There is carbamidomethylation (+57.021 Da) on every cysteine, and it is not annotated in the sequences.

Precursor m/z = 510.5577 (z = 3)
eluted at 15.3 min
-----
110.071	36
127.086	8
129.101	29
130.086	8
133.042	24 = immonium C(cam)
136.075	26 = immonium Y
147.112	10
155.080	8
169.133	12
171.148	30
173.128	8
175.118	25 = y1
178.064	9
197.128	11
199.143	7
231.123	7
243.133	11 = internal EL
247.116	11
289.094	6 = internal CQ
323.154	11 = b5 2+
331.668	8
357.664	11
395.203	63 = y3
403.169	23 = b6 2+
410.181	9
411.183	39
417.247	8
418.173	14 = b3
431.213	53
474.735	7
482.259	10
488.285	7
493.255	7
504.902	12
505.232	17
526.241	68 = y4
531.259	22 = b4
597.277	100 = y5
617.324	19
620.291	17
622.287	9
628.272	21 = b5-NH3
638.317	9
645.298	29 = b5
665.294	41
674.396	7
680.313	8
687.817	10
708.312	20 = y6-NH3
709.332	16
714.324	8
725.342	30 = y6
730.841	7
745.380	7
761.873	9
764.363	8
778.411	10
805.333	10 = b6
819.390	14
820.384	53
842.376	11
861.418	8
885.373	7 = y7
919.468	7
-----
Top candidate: KCELNCQAMGYR
Probability correct: 99%
Modified residues: only the fixed ones
Elemental formula: C61H100N20O20S3
Calculated mass: 1528.6585 Da
Precursor error: -4.7 ppm
Taxon: Homo sapiens
Neutral mass: 1528.651 Da

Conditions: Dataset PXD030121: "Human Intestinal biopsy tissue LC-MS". Species: Homo sapiens. Protein digestion was performed with trypsin. Setup: Orbitrap Exploris 480, HCD.